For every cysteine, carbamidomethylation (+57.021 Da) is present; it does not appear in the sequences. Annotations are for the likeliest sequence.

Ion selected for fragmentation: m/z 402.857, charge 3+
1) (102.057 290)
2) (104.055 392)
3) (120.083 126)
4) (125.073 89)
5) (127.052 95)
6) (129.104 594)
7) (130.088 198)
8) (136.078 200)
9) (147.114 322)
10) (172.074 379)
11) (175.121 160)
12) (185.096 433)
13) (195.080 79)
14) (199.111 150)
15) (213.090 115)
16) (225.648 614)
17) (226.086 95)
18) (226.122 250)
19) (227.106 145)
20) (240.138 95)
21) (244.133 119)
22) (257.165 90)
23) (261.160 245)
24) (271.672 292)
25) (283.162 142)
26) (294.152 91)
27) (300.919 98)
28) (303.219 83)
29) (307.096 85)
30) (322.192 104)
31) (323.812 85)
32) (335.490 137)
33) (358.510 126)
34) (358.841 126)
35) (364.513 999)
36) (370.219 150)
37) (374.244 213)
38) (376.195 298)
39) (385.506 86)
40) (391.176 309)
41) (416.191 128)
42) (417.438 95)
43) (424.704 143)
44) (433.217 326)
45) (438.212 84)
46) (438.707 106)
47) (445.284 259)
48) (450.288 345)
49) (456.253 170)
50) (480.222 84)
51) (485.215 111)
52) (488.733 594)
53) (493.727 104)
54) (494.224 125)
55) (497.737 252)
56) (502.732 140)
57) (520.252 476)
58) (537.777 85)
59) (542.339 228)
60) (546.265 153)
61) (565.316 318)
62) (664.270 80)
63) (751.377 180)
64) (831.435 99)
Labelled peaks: 147.114 y1 +K; 303.219 y2 +R; 450.288 y3 +F; 225.648 y3^2; 565.316 y4 +D; 283.162 y4^2; 751.377 y6 +GE; 376.195 y6^2; 433.217 y7^2 +N; 497.737 y8^2 +E; 546.265 y9^2 +P; 364.513 y9^3; 213.090 b2 +DP; 129.104 y1-H2O; 130.088 y1-NH3; 424.704 y7-NH3^2; 488.733 y8-H2O^2; 195.080 b2-H2O; 185.096 a2; 102.057 E immonium; 120.083 F immonium
Rank 1: DPENGEDFRK [high, 99%]
Mods: none; Intensity explained: 49%; Bonds covered: 8 of 9; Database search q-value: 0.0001; From protein: Peptide ABC transporter substrate-binding protein (RAK27_15790, A0AAW9JWV7); Protein positions: 363-372; Species: Carnobacterium maltaromaticum; Observed mass: 1205.549 Da
Apparently also in the isolation window: MDKSDSPALNK, 3+, precursor 402.54. Ions: 261.160 y2; 374.244 y3; 445.284 y4; 542.339 y5; 664.270 b6; 831.435 y8

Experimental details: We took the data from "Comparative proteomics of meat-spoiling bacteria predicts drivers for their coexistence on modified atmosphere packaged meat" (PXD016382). Experimental condition: material: bacterial cells; medium: meat simulation medium; time: exponential growth phase. The peptides result from digestion with trypsin. These are HCD spectra acquired on Q Exactive HF-X.